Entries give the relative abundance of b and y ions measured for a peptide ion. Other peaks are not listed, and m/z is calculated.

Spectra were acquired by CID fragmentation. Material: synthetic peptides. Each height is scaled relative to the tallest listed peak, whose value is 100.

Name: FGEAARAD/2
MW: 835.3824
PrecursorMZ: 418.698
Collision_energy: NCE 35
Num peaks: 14
134.045 13 y1
205.097 76 b2
316.654 6 y6++
334.140 52 b3
345.164 2 y7++
352.180 20 b7++
361.183 27 y3
405.177 37 b4
432.220 65 y4
476.214 7 b5
503.257 100 y5
632.315 75 b6
689.321 42 y7
703.352 7 b7

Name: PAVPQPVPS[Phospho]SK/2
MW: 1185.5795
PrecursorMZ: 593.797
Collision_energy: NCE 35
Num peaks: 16
169.097 2 b2
268.166 20 b3
365.218 2 b4
401.143 1 y3
411.691 4 y7++
460.218 8 y8++
493.277 10 b5
498.196 18 y4
509.752 3 y9++
545.271 100 y10++
689.398 18 b7
694.317 12 y6
822.376 5 y7
919.428 37 y8
1018.497 2 y9
1040.481 3 b10

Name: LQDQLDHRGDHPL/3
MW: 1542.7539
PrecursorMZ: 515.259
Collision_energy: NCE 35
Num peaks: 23
229.155 26 y2
242.150 13 b2
269.635 1 y5++
347.685 2 y6++
357.177 6 b3
366.214 4 y3
416.215 50 y7++
473.728 8 y8++
481.241 9 y4
485.235 7 b4
503.757 60 b8++
530.270 4 y9++
538.262 5 y5
589.781 4 b10++
594.299 15 y10++
598.320 3 b5
651.813 100 y11++
658.311 44 b11++
694.363 4 y6
706.837 5 b12++
713.346 14 b6
715.842 27 y12++
831.422 4 y7

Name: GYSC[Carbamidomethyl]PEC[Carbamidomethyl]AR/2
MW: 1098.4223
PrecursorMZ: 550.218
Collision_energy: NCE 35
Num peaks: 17
175.119 1 y1
221.092 7 b2
246.156 3 y2
308.124 9 b3
316.645 3 y5++
396.660 22 y6++
406.187 5 y3
440.176 60 y7++
468.155 17 b4
521.708 4 y8++
535.229 4 y4
632.282 100 y5
694.250 2 b6
792.313 18 y6
854.281 1 b7
879.345 21 y7
925.318 2 b8

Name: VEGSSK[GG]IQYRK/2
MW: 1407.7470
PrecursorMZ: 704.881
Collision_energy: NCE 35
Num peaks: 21
229.118 3 b2
286.140 2 b3
303.214 6 y2
466.277 19 y3
475.283 3 y6++
518.799 8 y7++
553.777 2 b9++
562.315 10 y8++
590.825 100 y9++
594.336 27 y4
631.828 10 b10++
655.347 25 y10++
707.420 2 y5
815.426 8 b7
943.484 4 b8
949.558 6 y6
1036.590 8 y7
1106.548 4 b9
1123.622 2 y8
1180.643 10 y9
1262.649 2 b10

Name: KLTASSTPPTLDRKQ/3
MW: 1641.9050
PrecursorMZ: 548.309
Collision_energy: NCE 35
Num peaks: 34
216.140 6 y3++
242.186 5 b2
273.653 1 y4++
275.171 2 y2
330.195 4 y5++
343.234 2 b3
345.195 2 b7++
380.719 2 y6++
393.721 3 b8++
414.271 5 b4
429.246 8 y7++
431.272 9 y3
442.248 5 b9++
477.772 100 y8++
492.772 8 b10++
501.303 4 b5
528.296 27 y9++
571.812 4 y10++
588.335 4 b6
606.827 4 b12++
615.328 13 y11++
650.846 8 y12++
659.383 11 y5
684.878 11 b13++
689.383 31 b7
701.370 56 y13++
748.925 86 b14++
757.912 56 y14++
760.431 9 y6
786.436 2 b8
857.484 16 y7
954.537 8 y8
984.536 2 b10
1212.647 2 b12

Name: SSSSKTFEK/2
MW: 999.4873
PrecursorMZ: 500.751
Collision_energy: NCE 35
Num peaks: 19
147.113 10 y1
175.071 10 b2
276.155 6 y2
326.687 2 y5++
349.135 2 b4
370.203 6 y6++
413.719 100 y7++
423.224 12 y3
427.698 2 b8++
457.235 36 y8++
477.230 25 b5
524.271 31 y4
578.278 6 b6
652.366 16 y5
725.346 6 b7
739.398 32 y6
826.430 44 y7
854.389 27 b8
913.463 2 y8

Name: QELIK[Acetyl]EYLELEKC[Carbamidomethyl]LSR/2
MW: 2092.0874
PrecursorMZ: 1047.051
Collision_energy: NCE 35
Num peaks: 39
371.193 14 b3
375.235 7 y3
484.277 11 b4
517.769 4 y8++
530.290 1 b8++
535.266 61 y4
574.311 6 y9++
594.811 3 b9++
654.382 7 b5
655.842 12 y10++
663.361 91 y5
715.874 4 b11++
720.364 5 y11++
779.922 3 b12++
783.425 10 b6
792.403 94 y6
805.416 44 y12++
861.958 54 y13++
905.487 78 y7
916.479 16 b14++
918.500 93 y14++
946.488 11 b7
959.995 1 b15++
983.022 24 y15++
1034.530 65 y8
1059.572 8 b8
1147.614 86 y9
1188.615 23 b9
1301.699 19 b10
1310.677 100 y10
1430.741 9 b11
1439.720 87 y11
1558.836 6 b12
1609.825 63 y12
1718.867 3 b13
1722.909 13 y13
1831.951 4 b14
1835.994 9 y14
1918.983 3 b15

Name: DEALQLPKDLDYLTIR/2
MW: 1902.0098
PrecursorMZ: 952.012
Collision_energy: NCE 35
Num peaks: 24
316.114 7 b3
389.251 1 y3
429.198 5 b4
502.335 1 y4
557.257 3 b5
568.819 3 y9++
617.346 4 y10++
665.398 30 y5
670.341 6 b6
673.888 3 y11++
737.917 3 y12++
780.425 4 y6
794.459 6 y13++
829.977 17 y14++
893.509 10 y7
894.499 22 y15++
1008.536 8 y8
1010.515 4 b9
1123.599 1 b10
1136.631 3 y9
1233.684 100 y10
1238.626 15 b11
1346.768 19 y11
1474.826 4 y12

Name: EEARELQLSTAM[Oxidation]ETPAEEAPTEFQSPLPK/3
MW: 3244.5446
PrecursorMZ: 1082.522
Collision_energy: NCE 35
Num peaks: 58
454.302 4 y4
485.254 2 b8++
486.231 3 b4
523.779 2 y9++
528.770 1 b9++
541.334 9 y5
572.306 9 y10++
607.824 2 y11++
615.273 2 b5
669.393 8 y6
688.330 2 b12++
728.357 10 b6
736.867 1 y13++
752.851 5 b13++
772.386 2 y14++
803.375 18 b14++
816.461 15 y7
820.912 53 y15++
851.901 1 b15++
856.416 15 b7
871.436 12 y16++
887.420 7 b16++
935.957 4 y17++
945.504 9 y8
951.941 16 b17++
969.500 22 b8
1009.475 18 y18++
1016.462 29 b18++
1044.993 14 y19++
1046.552 8 y9
1051.981 76 b19++
1056.532 20 b9
1095.517 1 y20++
1100.507 3 b20++
1139.033 13 y21++
1143.604 100 y10
1157.580 11 b10
1195.575 16 y22++
1214.642 28 y11
1215.552 26 b22++
1228.617 14 b11
1259.604 5 y23++
1289.087 4 b23++
1316.147 2 y24++
1343.684 16 y12
1353.116 12 b24++
1375.652 8 b12
1380.668 1 y25++
1396.632 7 b25++
1445.158 4 b26++
1458.718 3 y26++
1472.727 7 y13
1494.237 1 y27++
1504.695 9 b13
1543.764 3 y14
1605.742 23 b14
1640.817 39 y15
1741.864 2 y16